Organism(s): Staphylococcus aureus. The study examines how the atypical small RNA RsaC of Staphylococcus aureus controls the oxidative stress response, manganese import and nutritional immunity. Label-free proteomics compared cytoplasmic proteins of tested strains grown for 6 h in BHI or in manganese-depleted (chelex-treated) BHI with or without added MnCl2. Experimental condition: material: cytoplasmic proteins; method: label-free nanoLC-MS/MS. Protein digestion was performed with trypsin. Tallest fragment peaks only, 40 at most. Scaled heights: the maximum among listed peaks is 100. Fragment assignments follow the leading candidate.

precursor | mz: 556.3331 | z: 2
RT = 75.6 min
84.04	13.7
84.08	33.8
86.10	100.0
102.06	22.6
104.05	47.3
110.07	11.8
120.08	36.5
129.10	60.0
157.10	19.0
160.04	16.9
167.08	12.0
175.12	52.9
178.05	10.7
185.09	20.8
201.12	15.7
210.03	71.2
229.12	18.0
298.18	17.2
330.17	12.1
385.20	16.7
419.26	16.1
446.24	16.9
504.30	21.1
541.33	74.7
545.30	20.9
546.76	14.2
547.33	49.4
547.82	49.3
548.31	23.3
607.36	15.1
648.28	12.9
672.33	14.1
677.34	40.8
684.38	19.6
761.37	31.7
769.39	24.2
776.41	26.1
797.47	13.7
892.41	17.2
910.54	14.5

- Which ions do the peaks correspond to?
  175.12: y1; 446.24: y4; 545.30: y5; 185.09: b2; 298.18: b3; 684.38: y6-NH3; 797.47: y7-NH3; 910.54: y8-NH3; 504.30: y9-NH3²⁺; 167.08: b2-H2O; 157.10: a2; 547.33: precursor-H2O²⁺; 547.82: precursor-NH3²⁺; 86.10: L/I immonium

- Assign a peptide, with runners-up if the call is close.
    SPLIRVPSSR | 0.99

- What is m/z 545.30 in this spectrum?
  At m/z 545.30: y5, corresponding to the last 5 residues (VPSSR), charge 1+.

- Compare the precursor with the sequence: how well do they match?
  The m/z should be 556.3327 in theory, so the error is +0.6 ppm.

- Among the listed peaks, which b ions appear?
  b2 and b3.